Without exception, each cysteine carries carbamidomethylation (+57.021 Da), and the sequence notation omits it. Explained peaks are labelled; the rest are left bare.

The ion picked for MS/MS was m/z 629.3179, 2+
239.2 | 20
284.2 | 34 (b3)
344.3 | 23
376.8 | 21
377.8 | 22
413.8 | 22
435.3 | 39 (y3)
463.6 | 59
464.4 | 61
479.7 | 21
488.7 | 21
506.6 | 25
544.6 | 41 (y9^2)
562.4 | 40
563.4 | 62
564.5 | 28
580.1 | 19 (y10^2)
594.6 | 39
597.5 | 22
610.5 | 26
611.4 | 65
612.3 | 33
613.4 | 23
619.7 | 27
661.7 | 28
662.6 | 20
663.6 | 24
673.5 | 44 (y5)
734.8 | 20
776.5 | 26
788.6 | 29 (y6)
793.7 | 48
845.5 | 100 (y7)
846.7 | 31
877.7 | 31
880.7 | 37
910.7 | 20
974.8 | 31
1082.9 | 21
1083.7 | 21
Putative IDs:
1. VALEGDTHM[+15.9949]LR: 99%
PTMs: oxidation on M9
Calculated mass: 1256.6183 Da
Explained intensity: 23%
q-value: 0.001

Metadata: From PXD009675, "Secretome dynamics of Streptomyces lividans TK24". organism=Streptomyces lividans TK24. The protein sample was treated with trypsin for digestion. Precursors were fragmented using CID. MS2 resolution: low (0.5 m/z tolerance).